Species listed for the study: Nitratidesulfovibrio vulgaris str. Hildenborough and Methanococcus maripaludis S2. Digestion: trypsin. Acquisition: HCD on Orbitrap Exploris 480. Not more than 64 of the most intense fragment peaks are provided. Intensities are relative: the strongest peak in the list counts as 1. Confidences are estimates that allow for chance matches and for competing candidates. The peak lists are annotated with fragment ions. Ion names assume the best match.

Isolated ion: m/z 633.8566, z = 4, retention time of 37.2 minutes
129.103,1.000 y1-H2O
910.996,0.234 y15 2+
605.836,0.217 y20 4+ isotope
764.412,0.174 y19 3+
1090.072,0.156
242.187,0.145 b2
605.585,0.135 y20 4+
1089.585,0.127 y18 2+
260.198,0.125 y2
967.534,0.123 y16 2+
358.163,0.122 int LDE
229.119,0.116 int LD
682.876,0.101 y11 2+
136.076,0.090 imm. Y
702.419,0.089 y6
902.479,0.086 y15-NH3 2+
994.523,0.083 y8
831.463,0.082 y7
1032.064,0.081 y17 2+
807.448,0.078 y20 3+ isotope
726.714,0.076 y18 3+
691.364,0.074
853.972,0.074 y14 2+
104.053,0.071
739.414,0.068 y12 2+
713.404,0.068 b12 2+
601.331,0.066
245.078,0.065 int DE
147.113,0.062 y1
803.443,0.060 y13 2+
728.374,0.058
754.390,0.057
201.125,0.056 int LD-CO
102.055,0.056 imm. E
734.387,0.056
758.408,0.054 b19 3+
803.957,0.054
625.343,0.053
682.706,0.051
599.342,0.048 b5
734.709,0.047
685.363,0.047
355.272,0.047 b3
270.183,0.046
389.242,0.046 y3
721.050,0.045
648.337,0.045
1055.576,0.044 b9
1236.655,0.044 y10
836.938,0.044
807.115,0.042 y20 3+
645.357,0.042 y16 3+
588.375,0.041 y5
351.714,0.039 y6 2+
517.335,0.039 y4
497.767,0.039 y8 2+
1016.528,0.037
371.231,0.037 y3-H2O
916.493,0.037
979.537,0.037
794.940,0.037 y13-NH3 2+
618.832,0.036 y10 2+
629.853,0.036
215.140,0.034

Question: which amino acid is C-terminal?
K = lysine.

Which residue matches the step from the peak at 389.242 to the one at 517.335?
The peaks are 128.093 apart, matching lysine (K) with residue mass 128.095.

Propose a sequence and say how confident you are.
1. IKLDEINTQIKELYENAKELK (prob. 99%)